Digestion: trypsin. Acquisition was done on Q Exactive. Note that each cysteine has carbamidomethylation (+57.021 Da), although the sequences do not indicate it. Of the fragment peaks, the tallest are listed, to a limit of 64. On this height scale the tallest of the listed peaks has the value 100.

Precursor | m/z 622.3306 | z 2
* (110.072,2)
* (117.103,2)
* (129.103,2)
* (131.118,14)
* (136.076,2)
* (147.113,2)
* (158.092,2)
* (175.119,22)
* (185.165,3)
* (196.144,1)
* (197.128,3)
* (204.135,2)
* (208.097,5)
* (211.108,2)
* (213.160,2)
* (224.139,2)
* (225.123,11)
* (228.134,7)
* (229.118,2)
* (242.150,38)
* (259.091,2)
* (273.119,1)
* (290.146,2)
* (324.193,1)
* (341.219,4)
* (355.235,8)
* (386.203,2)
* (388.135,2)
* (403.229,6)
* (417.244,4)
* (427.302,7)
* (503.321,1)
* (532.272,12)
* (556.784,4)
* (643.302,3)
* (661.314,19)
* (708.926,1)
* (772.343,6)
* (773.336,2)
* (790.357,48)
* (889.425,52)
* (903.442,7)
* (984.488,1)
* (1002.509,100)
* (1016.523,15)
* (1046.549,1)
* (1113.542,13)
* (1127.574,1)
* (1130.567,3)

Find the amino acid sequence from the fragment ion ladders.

The precursor m/z of 622.3306 at charge 2+ translates to a neutral mass of 1242.647 Da.

y ladder from the C-terminus, baseline water + proton = 19.018:
y1 175.119: +156.101 = R
y3 417.244: +242.125 = possibly E + L/I, or K + N
y4 532.272: +115.028 = D
y5 661.314: +129.042 = E
y6 790.357: +129.043 = E
y7 903.442: +113.085 = L/I
y8 1016.523: +113.081 = L/I
Step from the final y ion to the whole peptide (MH+): 227.13 = possibly A + R, or L/I + N, or Q + V

b series, N-terminal end first, starting from the mass of a proton (1.007):
b2 228.134: +227.127 = possibly A + R, or L/I + N, or Q + V
b3 341.219: +113.085 = L/I

So far the sequence reads (227.127 Da)LLEED(242.125 Da)R, with masses in place of the unread parts. L stands for leucine or isoleucine, which have the same mass.

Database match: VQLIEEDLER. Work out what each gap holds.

The gap of 227.127 is VQ, calculated 227.127.
The gap of 242.125 is LE, calculated 242.127.
Its calculated mass is 1242.646 Da, and the precursor gives 1242.647.

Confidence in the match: 99%
Explained peaks:
| m/z | ion |
|---|---|
| 158.092 | y1-17 |
| 175.119 | y1 |
| 211.108 | b2-17 |
| 228.134 | b2 |
| 324.193 | b3-17 |
| 341.219 | b3 |
| 355.235 | int. QLI |
| 417.244 | y3 |
| 532.272 | y4 |
| 643.302 | y5-18 |
| 661.314 | y5 |
| 772.343 | y6-18 |
| 773.336 | y6-17 |
| 790.357 | y6 |
| 903.442 | y7 |
| 1016.523 | y8 |